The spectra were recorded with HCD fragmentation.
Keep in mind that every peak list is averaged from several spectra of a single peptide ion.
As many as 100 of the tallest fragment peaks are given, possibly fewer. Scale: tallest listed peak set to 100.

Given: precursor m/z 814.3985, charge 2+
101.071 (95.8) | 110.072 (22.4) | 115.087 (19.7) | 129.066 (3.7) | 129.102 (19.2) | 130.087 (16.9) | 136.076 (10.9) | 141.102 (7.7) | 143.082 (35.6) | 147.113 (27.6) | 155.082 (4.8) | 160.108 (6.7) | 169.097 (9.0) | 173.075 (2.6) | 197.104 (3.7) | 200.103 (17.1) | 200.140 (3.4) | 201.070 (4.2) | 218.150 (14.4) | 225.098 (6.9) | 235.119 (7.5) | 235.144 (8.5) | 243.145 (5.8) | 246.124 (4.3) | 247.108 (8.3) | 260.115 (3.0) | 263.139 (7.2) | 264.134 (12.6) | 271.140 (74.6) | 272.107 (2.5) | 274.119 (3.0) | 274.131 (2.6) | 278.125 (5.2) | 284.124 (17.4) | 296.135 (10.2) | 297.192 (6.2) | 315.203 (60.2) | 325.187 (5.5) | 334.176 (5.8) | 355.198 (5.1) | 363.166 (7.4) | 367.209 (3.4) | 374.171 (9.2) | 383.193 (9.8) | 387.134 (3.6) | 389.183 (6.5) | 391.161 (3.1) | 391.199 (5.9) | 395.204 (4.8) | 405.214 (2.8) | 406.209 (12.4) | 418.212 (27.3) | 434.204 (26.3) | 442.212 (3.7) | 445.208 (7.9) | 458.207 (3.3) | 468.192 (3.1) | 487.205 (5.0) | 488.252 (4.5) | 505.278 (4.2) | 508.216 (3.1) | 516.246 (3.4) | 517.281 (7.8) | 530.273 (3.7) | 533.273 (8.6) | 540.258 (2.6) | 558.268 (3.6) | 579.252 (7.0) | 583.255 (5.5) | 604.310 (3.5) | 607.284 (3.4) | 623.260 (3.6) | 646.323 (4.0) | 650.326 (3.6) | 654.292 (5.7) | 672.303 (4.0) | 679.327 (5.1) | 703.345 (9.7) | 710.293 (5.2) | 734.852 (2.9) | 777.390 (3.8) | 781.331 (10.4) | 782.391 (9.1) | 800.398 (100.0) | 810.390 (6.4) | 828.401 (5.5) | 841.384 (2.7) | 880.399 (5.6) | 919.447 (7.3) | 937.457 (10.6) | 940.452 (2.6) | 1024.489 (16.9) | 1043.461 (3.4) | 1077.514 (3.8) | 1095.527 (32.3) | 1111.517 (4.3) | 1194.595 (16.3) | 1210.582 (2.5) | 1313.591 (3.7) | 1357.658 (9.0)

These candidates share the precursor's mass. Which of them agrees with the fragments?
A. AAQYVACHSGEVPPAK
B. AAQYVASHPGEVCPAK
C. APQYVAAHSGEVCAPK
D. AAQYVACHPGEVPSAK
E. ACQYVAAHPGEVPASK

Option B.

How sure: near certain
Fragment annotation:
y1 147.113
y2 218.150
y3 315.203
y4 418.212
y5 517.281
y6 646.323
y7 703.345
y8 800.398
y9 937.457
y10 1024.489
y11 1095.527
y12 1194.595
y13 1357.658
y13++ 679.327
b2 143.082
b3 271.140
b4 434.204
b5 533.273
b6 604.310
b8 828.401
b11 1111.517
b12 1210.582
b13 1313.591
y1-H2O 129.102
y1-NH3 130.087
y2-H2O 200.140
y3-H2O 297.192
y8-H2O 782.391
y9-H2O 919.447
y11-H2O 1077.514
y14-NH3++ 734.852
b5-NH3 516.246
b8-H2O 810.390
a2 115.087
a3 243.145
a4 406.209
a5 505.278
internal PA-CO 141.102
internal PG 155.082
internal PA 169.097
internal CP-CO 173.075
internal SH-CO 197.104
internal AQ 200.103
internal CP 201.070
internal SH 225.098
internal HP 235.119
internal YV-CO 235.144
internal YV 263.139
internal CPA 272.107
internal ASH-H2O 278.125
internal PGE 284.124
internal ASH 296.135
internal YVA 334.176
internal AQY 363.166
internal PGEV 383.193
internal QYV 391.199
internal VASH 395.204
internal PGEVCP 583.255
imm(Q) 101.071
imm(H) 110.072
imm(Y) 136.076